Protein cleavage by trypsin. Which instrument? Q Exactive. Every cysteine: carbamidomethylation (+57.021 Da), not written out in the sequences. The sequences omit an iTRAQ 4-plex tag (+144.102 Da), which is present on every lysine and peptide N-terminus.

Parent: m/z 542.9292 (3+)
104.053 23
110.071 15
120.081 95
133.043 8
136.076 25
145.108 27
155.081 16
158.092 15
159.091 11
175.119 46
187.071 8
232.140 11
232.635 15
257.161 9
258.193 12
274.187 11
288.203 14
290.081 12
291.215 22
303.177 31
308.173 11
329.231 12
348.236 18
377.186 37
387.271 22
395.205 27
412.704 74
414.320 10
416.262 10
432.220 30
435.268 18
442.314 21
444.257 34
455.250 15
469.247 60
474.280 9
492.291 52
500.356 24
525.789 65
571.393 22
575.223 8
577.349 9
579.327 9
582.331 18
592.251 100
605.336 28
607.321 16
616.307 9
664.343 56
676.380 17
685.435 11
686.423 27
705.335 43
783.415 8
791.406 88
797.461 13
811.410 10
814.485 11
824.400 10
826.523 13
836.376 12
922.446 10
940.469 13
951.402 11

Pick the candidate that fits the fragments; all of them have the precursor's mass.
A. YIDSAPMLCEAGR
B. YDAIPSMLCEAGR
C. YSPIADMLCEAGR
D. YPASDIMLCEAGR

YSPIADMLCEAGR, choice C. b and y ions that find a matching peak: 10 for A, 11 for B, 14 for C and 10 for D.

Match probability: 99%
Fragment annotation: 104.053 [immonium M], 133.043 [immonium C(cam)], 136.076 [immonium Y], 145.108 [tag ion], 158.092 [y1-NH3], 175.119 [y1], 232.140 [y2], 303.177 [y3], 308.173 [b1], 395.205 [b2], 432.220 [y4], 575.223 [y5-NH3], 577.349 [a4], 592.251 [y5], 605.336 [b4], 676.380 [b5], 705.335 [y6], 791.406 [b6], 836.376 [y7], 922.446 [b7], 951.402 [y8]